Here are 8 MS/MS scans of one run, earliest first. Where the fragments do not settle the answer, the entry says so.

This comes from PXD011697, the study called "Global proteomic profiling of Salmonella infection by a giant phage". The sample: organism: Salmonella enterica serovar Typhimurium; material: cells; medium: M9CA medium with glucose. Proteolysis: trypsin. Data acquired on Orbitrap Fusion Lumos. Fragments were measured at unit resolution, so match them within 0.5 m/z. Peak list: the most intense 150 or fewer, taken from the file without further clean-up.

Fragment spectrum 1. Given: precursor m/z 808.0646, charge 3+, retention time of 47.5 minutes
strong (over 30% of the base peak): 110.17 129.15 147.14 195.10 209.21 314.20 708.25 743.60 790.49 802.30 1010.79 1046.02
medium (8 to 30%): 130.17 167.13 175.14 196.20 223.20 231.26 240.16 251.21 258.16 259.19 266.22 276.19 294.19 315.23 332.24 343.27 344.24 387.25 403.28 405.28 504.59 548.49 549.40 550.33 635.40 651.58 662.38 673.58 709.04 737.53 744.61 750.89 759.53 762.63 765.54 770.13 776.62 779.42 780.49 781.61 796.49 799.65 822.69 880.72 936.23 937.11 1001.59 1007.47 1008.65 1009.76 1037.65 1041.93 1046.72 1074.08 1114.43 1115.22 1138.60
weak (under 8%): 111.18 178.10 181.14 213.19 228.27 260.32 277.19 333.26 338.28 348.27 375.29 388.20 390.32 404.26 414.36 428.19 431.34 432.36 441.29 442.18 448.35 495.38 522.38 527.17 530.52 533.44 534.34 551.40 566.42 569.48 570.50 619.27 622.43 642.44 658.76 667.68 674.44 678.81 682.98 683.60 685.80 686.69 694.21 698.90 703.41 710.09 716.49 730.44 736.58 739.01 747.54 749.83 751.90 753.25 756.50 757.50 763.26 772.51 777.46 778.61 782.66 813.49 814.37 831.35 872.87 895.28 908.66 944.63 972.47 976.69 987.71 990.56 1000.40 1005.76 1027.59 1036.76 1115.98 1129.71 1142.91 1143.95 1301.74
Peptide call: HGHAFNDLDLGKREPVTEEEK isolated at M+1
Confidence in the match: very likely, 85%
Other candidates: HGHAFN[Deamidated]DLDLGKREPVTEEEK - long shot, 15%
Residues the ladder does not order: H1-G2, F5-D7, G11-E14, P15-V16
Marked peaks for the first candidate: 110.17: imm H, 129.15: y1-18, 147.14: y1, 195.10: b2, 258.16: y2-18, 276.19: y2, 314.20: b3-18, 332.24: b3, 403.28: b4, 405.28: y3, 534.34: y4, 548.49: y14(3+), 635.40: y5, 651.58: y11(2+), 708.25: y12(2+), 765.54: y13(2+), 779.42: b7, 831.35: y7, 1007.47: b9, 1046.02: y18(2+), 1114.43: y19(2+), 1301.74: y11

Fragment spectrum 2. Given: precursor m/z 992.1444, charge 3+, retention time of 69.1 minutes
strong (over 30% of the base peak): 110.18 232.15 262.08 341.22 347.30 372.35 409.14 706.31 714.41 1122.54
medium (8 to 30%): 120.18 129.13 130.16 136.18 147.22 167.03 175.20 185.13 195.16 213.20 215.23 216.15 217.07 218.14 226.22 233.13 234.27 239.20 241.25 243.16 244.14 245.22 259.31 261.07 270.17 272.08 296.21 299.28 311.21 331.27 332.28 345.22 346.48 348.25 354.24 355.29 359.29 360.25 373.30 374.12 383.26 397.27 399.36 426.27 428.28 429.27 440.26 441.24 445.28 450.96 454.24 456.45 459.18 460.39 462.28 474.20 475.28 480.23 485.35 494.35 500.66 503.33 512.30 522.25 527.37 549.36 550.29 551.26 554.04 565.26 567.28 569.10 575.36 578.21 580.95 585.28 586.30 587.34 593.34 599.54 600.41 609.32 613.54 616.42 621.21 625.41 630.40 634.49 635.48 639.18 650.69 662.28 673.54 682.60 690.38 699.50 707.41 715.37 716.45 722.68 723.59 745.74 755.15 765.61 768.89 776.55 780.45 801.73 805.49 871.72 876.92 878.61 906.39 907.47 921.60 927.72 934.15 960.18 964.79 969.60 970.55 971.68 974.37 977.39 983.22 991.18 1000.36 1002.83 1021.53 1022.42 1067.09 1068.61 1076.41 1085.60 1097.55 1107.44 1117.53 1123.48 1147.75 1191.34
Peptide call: FNM[Oxidation]LASTGHGAGGLLLTGHTDTVPFDDGR isolated at M+1
Confidence in the match: near certain, 99%
Other candidates: none found
Residues the ladder does not order: F1-N2, T7-G8, H9-H19
Marked peaks: 110.18: imm H, 175.20: y1, 232.15: y2, 262.08: b2, 347.30: y3, 409.14: b3, 462.28: y4, 522.25: b4, 593.34: b5, 609.32: y5, 662.28: b6-18, 706.31: y6, 707.41: y6 13C, 805.49: y7, 906.39: y8, 1021.53: y9, 1022.42: y9 13C, 1068.61: y21(2+), 1122.54: y10, 1123.48: y10 13C, 1147.75: y23(2+)

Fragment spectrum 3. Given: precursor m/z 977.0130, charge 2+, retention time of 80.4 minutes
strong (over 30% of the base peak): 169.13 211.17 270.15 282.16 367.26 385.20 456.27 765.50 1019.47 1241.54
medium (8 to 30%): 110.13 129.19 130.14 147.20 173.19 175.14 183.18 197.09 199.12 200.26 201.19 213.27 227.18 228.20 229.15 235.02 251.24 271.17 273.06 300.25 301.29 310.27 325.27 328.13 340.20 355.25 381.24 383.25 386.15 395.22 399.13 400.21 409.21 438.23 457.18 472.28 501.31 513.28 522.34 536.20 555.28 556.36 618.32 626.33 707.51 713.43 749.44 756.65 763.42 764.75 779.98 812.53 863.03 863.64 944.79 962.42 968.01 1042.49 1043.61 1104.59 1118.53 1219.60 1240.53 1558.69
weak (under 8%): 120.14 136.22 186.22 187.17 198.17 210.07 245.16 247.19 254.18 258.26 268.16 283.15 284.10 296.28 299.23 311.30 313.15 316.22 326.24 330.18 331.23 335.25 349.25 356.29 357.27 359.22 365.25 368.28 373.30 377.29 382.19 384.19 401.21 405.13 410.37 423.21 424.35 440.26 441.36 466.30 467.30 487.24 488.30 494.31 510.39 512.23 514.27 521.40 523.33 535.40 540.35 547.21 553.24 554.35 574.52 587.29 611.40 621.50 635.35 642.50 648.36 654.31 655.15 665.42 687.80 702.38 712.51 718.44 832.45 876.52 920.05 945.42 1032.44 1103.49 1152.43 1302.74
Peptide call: LPAIPELTVGGGVNW[Dioxidation]QNR
Confidence in the match: very likely, 90%
Other candidates: none found
Mass error: -0.1 ppm | Residues the ladder does not order: L1-P2, P5-E6, G11-V13, W15-N17
Marked peaks: 175.14: y1, 183.18: a2, 211.17: b2, 254.18: a3, 282.16: b3, 367.26: a4, 377.29: b4-18, 395.22: b4, 399.13: y3-18, 400.21: y3-17, 621.50: b6, 635.35: y4, 749.44: y5, 779.98: y14(2+), 945.42: y8-17, 962.42: y8, 968.01: prec-18(2+), 1019.47: y9, 1118.53: y10, 1219.60: y11, 1558.69: y14

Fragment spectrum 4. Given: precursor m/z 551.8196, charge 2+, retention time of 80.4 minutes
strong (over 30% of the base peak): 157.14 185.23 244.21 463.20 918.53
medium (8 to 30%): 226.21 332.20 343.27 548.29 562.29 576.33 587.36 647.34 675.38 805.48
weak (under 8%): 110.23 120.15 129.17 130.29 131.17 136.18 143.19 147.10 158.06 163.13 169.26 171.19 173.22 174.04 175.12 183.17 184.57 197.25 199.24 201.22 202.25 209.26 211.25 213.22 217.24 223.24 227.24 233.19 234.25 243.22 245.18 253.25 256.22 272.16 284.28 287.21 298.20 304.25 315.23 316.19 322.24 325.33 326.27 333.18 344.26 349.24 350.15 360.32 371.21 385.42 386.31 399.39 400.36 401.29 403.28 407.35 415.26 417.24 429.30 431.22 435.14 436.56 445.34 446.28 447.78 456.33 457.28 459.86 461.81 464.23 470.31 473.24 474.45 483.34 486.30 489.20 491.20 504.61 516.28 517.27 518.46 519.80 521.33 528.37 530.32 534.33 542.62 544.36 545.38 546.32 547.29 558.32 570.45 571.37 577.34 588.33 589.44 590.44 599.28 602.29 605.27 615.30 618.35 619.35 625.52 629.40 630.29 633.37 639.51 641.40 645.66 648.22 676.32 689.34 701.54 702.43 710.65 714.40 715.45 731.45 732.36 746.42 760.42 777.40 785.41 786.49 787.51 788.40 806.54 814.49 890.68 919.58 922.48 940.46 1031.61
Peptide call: AILW[Dioxidation]MIVPK
Confidence in the match: very likely, 85%
Other candidates: none found
Mass error: -0.9 ppm | Residues the ladder does not order: A1-I2
Marked peaks: 129.17: y1-18, 147.10: y1, 157.14: a2, 185.23: b2, 226.21: y2-18, 244.21: y2, 298.20: b3, 343.27: y3, 456.33: y4, 457.28: y4 13C, 459.86: y7(2+), 516.28: b4, 517.27: b4 13C, 587.36: y5, 588.33: y5 13C, 619.35: a5, 647.34: b5, 648.22: b5 13C, 760.42: b6, 788.40: y6-17, 805.48: y6, 806.54: y6 13C, 918.53: y7, 919.58: y7 13C

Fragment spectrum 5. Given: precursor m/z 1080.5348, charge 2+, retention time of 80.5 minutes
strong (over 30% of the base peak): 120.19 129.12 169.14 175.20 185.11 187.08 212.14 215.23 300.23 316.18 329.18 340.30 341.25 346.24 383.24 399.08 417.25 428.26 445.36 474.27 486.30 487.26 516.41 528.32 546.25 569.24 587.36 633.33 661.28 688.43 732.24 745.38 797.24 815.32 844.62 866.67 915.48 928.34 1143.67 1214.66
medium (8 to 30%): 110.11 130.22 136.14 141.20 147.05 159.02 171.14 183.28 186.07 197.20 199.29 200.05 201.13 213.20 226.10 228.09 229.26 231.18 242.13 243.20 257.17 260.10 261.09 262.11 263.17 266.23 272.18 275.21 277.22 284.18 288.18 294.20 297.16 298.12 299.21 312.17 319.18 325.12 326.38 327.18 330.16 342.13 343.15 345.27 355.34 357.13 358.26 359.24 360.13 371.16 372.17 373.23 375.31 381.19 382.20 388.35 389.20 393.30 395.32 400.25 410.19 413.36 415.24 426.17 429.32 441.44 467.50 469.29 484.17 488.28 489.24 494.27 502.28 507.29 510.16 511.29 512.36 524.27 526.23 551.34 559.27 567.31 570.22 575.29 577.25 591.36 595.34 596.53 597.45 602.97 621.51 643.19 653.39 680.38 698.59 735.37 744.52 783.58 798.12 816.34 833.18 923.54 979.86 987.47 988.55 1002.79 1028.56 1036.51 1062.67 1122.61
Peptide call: [Acetyl]-SGETEDATIADLAVGTAAGQIK
Confidence in the match: very likely, 90%
Other candidates: none found
Mass error: -2.0 ppm | Residues the ladder does not order: S1-G2, T8-I9, Q20-K22
Marked peaks: 129.12: y1-18, 159.02: a2, 169.14: b2-18, 187.08: b2, 243.20: y2-17, 288.18: a3, 298.12: b3-18, 316.18: b3, 388.35: y3, 417.25: b4, 445.36: y4, 516.41: y5, 528.32: b5-18, 546.25: b5, 587.36: y6, 643.19: b6-18, 661.28: b6, 688.43: y7, 732.24: b7, 745.38: y8, 815.32: b8-18, 816.34: b8-18 13C, 844.62: y9, 915.48: y10, 1028.56: y11, 1143.67: y12, 1214.66: y13

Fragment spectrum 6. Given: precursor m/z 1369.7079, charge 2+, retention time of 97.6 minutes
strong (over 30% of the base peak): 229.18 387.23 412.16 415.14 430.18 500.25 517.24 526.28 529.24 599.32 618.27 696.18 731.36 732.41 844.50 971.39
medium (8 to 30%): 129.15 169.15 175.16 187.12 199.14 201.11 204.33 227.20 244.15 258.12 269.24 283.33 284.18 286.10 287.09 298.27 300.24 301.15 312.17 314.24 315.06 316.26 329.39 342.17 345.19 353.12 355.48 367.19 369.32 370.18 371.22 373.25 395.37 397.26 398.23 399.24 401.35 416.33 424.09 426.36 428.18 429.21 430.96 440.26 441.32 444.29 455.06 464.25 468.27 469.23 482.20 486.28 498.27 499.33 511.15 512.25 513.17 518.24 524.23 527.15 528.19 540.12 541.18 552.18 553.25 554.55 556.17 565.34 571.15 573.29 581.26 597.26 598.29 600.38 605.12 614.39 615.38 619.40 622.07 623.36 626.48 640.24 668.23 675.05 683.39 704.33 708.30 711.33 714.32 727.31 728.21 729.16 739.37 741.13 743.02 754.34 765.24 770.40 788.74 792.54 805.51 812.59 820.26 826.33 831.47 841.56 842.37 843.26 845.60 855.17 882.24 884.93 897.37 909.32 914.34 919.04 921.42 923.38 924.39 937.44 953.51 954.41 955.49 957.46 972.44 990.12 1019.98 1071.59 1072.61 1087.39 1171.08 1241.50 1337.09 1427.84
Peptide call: GEVELAENEPVTIDAVNLIITSPEGK isolated at M+1
Confidence in the match: near certain, 98%
Other candidates: none found
Residues the ladder does not order: G1-V3, E7-N8, P10-V16, P23-K26
Marked peaks: 187.12: b2 or y2-17, 258.12: a3, 286.10: b3, 412.16: y4-18, 415.14: b4, 430.18: y4, 500.25: a5, 517.24: y5, 518.24: y5 13C, 528.19: b5, 581.26: b6-18, 599.32: b6, 618.27: y6, 619.40: y6 13C, 714.32: y7-17, 731.36: y7, 732.41: y7 13C, 842.37: b8, 844.50: y8, 845.60: y8 13C, 957.46: y9, 971.39: b9, 972.44: b9 13C, 1071.59: y10, 1072.61: y10 13C

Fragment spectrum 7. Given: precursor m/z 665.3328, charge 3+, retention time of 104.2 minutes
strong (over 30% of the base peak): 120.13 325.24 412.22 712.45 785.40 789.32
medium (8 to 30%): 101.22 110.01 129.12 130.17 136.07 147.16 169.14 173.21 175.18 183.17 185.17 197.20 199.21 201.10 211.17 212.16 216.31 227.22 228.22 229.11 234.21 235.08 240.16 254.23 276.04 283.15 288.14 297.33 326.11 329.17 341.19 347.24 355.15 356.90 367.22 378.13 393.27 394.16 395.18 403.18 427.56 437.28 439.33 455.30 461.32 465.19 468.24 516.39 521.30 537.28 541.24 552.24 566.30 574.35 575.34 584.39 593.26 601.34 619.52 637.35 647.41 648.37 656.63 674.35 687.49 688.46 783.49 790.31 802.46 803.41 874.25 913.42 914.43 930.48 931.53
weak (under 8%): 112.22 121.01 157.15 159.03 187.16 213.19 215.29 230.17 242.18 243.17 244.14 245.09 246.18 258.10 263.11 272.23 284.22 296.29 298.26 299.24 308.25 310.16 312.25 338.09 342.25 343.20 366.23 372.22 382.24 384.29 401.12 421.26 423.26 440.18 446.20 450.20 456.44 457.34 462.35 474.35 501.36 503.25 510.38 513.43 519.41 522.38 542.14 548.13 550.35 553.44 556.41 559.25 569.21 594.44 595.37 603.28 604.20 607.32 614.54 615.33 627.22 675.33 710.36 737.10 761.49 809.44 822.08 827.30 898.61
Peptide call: [Delta:H(2)C(2)]-IGGASFDDFQQDLLNLSK
Confidence in the match: very likely, 90%
Other candidates: none found
Mass error: -1.4 ppm | Residues the ladder does not order: I1-G2, F9-Q10
Marked peaks: 120.13: imm F, 129.12: y1-18, 147.16: y1, 169.14: a2, 197.20: b2, 234.21: y2, 254.23: b3, 325.24: b4, 329.17: y3-18, 347.24: y3, 394.16: b5-18, 412.22: b5, 461.32: y4, 462.35: y4 13C, 541.24: b6-18, 559.25: b6, 574.35: y5, 674.35: b7, 675.33: b7 13C, 687.49: y6, 785.40: y7-17, 789.32: b8, 790.31: b8 13C, 802.46: y7, 803.41: y7 13C, 930.48: y8, 931.53: y8 13C

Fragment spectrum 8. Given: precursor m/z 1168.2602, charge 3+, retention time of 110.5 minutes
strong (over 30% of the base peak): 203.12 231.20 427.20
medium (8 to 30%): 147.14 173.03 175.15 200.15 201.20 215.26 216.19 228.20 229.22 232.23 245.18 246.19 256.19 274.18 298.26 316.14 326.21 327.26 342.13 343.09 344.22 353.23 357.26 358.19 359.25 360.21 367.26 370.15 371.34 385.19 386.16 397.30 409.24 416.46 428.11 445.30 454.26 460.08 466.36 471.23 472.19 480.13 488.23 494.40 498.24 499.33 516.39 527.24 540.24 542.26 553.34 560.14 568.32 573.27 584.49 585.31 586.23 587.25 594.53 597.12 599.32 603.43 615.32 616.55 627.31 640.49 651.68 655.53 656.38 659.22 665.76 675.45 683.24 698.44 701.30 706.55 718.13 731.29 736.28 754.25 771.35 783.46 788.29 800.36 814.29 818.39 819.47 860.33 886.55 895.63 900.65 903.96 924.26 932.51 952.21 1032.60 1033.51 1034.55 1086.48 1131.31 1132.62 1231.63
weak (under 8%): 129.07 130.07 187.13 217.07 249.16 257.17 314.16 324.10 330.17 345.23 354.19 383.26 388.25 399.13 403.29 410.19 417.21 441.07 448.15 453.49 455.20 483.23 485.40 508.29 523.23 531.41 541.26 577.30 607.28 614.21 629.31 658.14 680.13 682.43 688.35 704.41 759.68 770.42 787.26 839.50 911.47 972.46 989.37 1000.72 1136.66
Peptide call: TEITAN[Deamidated]SADINIEDLISQENVVVTLSHQGYVK isolated at M+1
Confidence in the match: toss-up, 50%
Other candidates: TEITANSADINIEDLISQEDVVVTLSHQGYVK isolated at M+1 - long shot, 20%; TEITANSADINIEDLISQEN[Deamidated]VVVTLSHQGYVK isolated at M+1 - long shot, 5%
Marked peaks for the first candidate: 129.07: y1-18, 130.07: y1-17, 147.14: y1, 203.12: a2, 228.20: y2-18, 231.20: b2, 246.19: y2, 326.21: b3-18, 344.22: b3, 409.24: y3, 427.20: b4-18, 428.11: b4-18 13C, 445.30: b4, 466.36: y4, 498.24: b5-18, 516.39: b5, 577.30: y5-17, 594.53: y5, 731.29: y6, 771.35: b8-18, 818.39: y7, 1032.60: y9, 1136.66: b21(2+)